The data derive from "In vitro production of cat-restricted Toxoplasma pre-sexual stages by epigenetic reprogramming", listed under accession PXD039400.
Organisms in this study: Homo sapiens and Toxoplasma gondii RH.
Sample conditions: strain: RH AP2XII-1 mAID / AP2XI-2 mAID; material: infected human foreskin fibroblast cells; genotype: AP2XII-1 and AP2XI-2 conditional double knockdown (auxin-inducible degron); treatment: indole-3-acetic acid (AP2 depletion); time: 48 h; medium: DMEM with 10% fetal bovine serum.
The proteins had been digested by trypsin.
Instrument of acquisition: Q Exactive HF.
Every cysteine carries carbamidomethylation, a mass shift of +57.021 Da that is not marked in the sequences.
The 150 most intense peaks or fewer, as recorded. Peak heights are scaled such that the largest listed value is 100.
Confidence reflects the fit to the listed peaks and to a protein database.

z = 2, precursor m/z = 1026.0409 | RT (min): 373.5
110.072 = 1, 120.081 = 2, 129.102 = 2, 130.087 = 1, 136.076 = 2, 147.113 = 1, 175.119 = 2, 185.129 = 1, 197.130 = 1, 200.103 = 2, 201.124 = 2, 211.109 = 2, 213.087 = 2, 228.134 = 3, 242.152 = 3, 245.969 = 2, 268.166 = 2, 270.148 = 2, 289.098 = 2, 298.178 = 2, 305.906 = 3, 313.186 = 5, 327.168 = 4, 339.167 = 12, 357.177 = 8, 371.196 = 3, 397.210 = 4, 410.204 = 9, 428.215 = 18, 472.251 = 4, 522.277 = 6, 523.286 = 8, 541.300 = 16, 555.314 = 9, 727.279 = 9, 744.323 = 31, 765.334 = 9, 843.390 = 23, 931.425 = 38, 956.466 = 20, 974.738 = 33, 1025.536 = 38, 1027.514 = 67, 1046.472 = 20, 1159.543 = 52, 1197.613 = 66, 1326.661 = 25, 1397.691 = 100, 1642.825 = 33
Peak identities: y(1)+ at 147.113, y(3)+ at 397.210, y(5)+ at 744.323, y(6)+ at 843.390, y(7)+ at 956.466, y(10)+ at 1197.613, y(11)+ at 1326.661, y(12)+ at 1397.691, b(3)+ at 357.177, b(4)+ at 428.215, b(5)+ at 541.300, y(1)-H2O+ at 129.102, y(1)-NH3+ at 130.087, b(2)-H2O+ at 211.109, b(3)-H2O+ at 339.167, b(4)-H2O+ at 410.204, b(5)-H2O+ at 523.286, a(2)+ at 201.124, internal AL at 185.129, internal QA at 200.103, internal VQ at 228.134, internal GIA at 242.152, internal QAL at 313.186, internal IAEG at 371.196, immonium Y at 136.076
Sequence: EVQALIAEGIALVW[+31.9898]ESYK
Chance of being right: 85%
Lower-ranked matches: other (confidence 15%)
Formula: C94H147N21O30; Error: +2.4 ppm; Share of listed intensity explained: 52%; Bonds covered: 11 of 17; Protein match: Cytoplasmic dynein 1 heavy chain 1 (DYNC1H1, Q14204); Taxon: Homo sapiens; Precursor neutral mass: 2050.067 Da